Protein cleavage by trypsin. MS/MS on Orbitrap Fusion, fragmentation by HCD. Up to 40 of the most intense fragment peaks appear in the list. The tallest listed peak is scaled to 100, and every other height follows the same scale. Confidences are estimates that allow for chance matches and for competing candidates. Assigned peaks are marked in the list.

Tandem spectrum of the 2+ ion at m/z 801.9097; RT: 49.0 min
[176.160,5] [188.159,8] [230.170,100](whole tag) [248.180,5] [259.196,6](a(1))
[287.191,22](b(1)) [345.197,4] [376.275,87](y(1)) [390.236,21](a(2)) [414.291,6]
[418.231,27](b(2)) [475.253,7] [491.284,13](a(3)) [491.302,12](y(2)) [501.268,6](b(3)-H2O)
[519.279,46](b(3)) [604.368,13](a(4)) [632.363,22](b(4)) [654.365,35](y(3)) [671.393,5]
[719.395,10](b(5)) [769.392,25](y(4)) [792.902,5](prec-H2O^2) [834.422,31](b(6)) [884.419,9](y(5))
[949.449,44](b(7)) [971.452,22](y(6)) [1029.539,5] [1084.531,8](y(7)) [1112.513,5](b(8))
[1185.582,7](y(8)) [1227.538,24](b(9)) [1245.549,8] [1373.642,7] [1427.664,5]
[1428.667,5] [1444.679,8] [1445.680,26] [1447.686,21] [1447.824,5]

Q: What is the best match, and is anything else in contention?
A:
- [TMT6plex]-GMTISDDYDK[TMT6plex], probability 0.99

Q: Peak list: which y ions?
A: y1, y2, y3, y4, y5, y6, y7 and y8.

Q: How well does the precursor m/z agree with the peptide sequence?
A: The calculated m/z comes out at 801.9079, for an error of +2.2 ppm.

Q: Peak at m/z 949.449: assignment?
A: What appears at m/z 949.449 is b(7), namely the first 7 residues (GMTISDD), charge 1+.

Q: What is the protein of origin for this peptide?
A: Eukaryotic translation initiation factor 5 (eIF5, Q9VXK6), residues 246 to 255.